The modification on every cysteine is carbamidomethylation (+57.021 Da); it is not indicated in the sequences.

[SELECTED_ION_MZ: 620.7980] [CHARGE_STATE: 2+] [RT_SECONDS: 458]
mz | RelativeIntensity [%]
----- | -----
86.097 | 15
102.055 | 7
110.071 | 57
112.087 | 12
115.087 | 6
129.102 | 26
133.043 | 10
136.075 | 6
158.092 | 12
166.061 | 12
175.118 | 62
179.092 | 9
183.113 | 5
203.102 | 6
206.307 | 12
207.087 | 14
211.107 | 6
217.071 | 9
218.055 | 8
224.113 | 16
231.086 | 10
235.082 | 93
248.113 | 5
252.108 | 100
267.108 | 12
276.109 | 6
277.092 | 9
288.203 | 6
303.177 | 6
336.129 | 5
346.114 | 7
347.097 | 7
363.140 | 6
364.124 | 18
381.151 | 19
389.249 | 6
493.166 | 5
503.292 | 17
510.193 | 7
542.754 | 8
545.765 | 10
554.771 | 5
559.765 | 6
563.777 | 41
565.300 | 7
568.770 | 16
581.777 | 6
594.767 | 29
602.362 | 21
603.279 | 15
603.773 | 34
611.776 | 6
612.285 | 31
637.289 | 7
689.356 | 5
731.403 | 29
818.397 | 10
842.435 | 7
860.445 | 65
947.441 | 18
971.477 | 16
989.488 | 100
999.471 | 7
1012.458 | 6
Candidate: NHEEEVNTLR
Match confidence: confident, 99%
Calculated monoisotopic mass: 1239.5844 Da; Error: -2.4 ppm; Bonds covered: 9 of 9; Neutral mass: 1239.581 Da
Fragment matches: 175.12 [y1+], 288.20 [y2+], 389.25 [y3+], 503.29 [y4+], 602.36 [y5+], 731.40 [y6+], 860.45 [y7+], 989.49 [y8+], 563.78 [y9++], 252.11 [b2+], 381.15 [b3+], 510.19 [b4+], 158.09 [y1-NH3+], 842.44 [y7-H2O+], 971.48 [y8-H2O+], 554.77 [y9-H2O++], 235.08 [b2-NH3+], 363.14 [b3-H2O+], 364.12 [b3-NH3+], 493.17 [b4-NH3+], 224.11 [a2+], 612.29 [p-NH3++], 267.11 [int. HE], 86.10 [Imm-L/I], 102.06 [Imm-E], 110.07 [Imm-H], 112.09 [Imm-R-NH3]

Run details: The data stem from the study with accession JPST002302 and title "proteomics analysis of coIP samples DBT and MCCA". The sample derives from Mus musculus. Recorded for this sample: genotype: wild type; treatment: anti-MCCA antibody pull-down. The enzyme used for digestion was trypsin. Spectra were recorded on Q Exactive using HCD fragmentation.